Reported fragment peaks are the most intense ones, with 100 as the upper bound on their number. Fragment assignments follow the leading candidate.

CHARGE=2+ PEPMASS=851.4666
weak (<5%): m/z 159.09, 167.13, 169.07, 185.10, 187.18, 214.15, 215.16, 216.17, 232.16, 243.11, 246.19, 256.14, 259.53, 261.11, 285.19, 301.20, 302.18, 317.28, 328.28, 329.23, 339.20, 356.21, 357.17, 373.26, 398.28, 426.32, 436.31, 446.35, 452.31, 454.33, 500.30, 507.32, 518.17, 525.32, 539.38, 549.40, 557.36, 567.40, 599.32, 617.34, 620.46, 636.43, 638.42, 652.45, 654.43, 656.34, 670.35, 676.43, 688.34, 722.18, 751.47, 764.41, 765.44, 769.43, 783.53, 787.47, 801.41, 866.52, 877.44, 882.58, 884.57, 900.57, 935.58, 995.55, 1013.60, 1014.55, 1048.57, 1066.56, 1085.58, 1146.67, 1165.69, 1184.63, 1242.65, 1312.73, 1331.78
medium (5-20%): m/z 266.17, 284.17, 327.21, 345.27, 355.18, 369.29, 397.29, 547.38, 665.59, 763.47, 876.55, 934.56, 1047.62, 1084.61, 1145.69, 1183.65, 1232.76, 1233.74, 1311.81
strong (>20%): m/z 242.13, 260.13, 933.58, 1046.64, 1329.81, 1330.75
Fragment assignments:
317.28	y3
446.35	y4
547.38	y5
676.43	y6
763.47	y7
876.55	y8
933.58	y9
1046.64	y10
1145.69	y11
1232.76	y12
1329.81	y13
665.59	y13++
159.09	b2
260.13	b3
373.26	b4
656.34	b7
769.43	b8
1311.81	y13-H2O
242.13	b3-H2O
355.18	b4-H2O
452.31	b5-H2O
539.38	b6-H2O
638.42	b7-H2O
232.16	a3
345.27	a4
356.21	b4-H2O isotope
764.41	y7 isotope
877.44	y8 isotope
934.56	y9 isotope
1047.62	y10 isotope
1146.67	y11 isotope
1233.74	y12 isotope
1330.75	y13 isotope
Shortlist:
1) TGTIPSVIGLSETEAVK (confident, 99%)
Mods: none
Calculated mass: 1700.9196 Da
Bonds covered: 13 of 16
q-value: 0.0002
Precursor neutral mass: 1700.919 Da
Residues the ladder does not order: T1-G2, A15-K17

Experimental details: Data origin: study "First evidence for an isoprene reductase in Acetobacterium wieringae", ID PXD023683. Sample details: organism: enrichment culture (Acetobacterium wieringae and Comamonas sp.); material: cells; medium: H2/bicarbonate minimal medium; treatment: no isoprene; time: 10 days. Protein digestion was performed with trypsin. Mass spectrometer Orbitrap Fusion Lumos, fragmentation HCD. Fragment tolerance: 0.5 m/z.